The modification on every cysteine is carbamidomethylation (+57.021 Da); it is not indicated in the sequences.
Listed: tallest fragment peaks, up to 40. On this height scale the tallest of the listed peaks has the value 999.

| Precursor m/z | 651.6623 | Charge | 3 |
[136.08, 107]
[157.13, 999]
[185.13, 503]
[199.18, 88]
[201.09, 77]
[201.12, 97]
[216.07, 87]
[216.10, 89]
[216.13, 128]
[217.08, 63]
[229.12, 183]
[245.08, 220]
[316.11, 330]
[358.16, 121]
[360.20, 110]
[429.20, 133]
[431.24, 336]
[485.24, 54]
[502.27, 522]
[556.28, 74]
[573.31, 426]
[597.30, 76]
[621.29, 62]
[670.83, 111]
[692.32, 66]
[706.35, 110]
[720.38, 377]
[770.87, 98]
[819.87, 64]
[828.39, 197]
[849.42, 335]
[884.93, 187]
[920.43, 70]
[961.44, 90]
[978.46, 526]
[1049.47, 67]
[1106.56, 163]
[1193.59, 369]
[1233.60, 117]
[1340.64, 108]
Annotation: [(157.13, "a2"), (185.13, "b2"), (201.09, "int. EA"), (201.12, "int. ID-CO"), (216.13, "int. SK"), (217.08, "int. DE-CO"), (229.12, "int. ID"), (245.08, "int. DE"), (316.11, "int. DEA"), (358.16, "int. IDE"), (360.20, "y3"), (429.20, "int. IDEA"), (431.24, "y4"), (485.24, "y5-NH3"), (502.27, "y5"), (556.28, "y6-NH3"), (573.31, "y6"), (597.30, "y11 2+"), (670.83, "y12 2+"), (706.35, "y13 2+"), (720.38, "y7"), (770.87, "y14 2+"), (819.87, "y15-NH3 2+"), (828.39, "y15 2+"), (849.42, "y8"), (884.93, "y16 2+"), (961.44, "y9-NH3"), (978.46, "y9"), (1106.56, "y10"), (1193.59, "y11"), (1233.60, "b11"), (1340.64, "y12")]
Call: AIIDEAFSKEEFAAAARN
Posterior probability: 0.99
PTMs: none; Chemical formula: C86H133N23O29; Monoisotopic mass: 1951.9640 Da; Error: +0.6 ppm; Share of listed intensity explained: 92%; Bonds covered: 14 of 17; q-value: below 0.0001; Neutral mass: 1951.965 Da; Order taken from the database: A1-I2, A16-N18

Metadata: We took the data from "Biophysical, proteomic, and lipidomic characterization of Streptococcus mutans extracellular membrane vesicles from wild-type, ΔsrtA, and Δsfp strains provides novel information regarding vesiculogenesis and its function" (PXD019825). The material is from Streptococcus mutans serotype C. The sample: material: cytoplasmic membrane; medium: Terleckyj defined medium; genotype: srtA deletion. The proteins had been digested by trypsin. Mass spectrometer used: Q Exactive HF.